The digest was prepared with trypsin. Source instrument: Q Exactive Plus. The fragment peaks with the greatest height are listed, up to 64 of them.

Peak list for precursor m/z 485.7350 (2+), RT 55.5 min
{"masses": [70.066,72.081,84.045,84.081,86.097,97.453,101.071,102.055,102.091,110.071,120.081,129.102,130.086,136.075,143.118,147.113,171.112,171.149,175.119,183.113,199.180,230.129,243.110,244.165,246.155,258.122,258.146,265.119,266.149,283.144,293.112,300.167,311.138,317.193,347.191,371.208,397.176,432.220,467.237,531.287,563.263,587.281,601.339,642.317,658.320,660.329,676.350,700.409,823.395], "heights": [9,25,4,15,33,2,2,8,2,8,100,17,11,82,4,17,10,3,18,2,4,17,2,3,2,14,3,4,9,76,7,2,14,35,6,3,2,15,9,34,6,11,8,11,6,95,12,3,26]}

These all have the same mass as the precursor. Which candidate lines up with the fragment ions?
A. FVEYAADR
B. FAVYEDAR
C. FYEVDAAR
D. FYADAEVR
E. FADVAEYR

Candidate C. Per candidate, the matched b and y ions number 3 for A, 3 for B, 9 for C, 4 for D and 2 for E.

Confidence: 0.99
Peak identities:
175.119	y1
246.155	y2
317.193	y3
432.220	y4
531.287	y5
266.149	y5 2+
660.329	y6
823.395	y7
311.138	b2
300.167	y3-NH3
642.317	y6-H2O
283.144	a2
265.119	YE-CO internal
293.112	YE internal
72.081	V immonium
84.045	E-H2O immonium
102.055	E immonium
120.081	F immonium
136.075	Y immonium